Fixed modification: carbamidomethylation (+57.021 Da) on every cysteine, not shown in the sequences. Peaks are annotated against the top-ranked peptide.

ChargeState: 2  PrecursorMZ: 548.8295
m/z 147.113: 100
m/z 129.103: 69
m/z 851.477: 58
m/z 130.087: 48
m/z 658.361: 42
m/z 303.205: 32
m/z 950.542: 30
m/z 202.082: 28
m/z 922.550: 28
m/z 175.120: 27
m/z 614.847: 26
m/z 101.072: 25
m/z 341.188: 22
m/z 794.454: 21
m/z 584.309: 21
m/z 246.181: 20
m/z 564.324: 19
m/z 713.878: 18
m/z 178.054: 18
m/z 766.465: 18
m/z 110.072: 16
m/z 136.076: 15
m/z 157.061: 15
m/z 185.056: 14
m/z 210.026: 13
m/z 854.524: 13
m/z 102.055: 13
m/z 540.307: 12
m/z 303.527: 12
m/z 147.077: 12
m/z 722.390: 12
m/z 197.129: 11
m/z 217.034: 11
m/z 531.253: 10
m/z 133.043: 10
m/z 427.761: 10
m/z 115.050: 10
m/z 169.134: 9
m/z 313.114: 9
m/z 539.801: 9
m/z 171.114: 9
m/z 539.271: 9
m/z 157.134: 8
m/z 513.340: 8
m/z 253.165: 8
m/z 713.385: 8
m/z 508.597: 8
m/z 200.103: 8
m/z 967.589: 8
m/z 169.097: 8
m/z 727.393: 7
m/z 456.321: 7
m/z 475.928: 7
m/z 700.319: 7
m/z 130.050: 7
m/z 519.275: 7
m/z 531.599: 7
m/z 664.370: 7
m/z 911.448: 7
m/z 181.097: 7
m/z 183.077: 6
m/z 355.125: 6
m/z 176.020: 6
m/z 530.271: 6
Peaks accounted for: imm. E at 102.055 | y1-H2O at 129.103 | y1-NH3 at 130.087 | y1 at 147.113 | y2 at 246.181 | b2-NH3 at 253.165 | y3 at 303.205 | b6++ at 341.188 | y5 at 513.340 | parent-NH3++ at 540.307 | b5 at 584.309 | b7 at 794.454 | b8 at 851.477 | a9 at 922.550 | b9 at 950.542
Ranking:
1) LRENAPIGVK (0.98)
Calculated monoisotopic mass: 1095.6400 Da; Share of listed intensity explained: 45%; Bond coverage: 5 of 9; Observed mass: 1095.644 Da; Order taken from the database: L1-A5

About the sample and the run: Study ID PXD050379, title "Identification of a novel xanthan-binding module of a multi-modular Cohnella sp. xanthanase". The specimen is from Cohnella sp. Sample details: strain: 56 VKM B-36720; genome: JAZDQE000000000; material: culture supernatant (secretome); extract: in-gel tryptic digest. Proteins were cut into peptides with trypsin. Mass spectrometer Q Exactive HF, fragmentation HCD.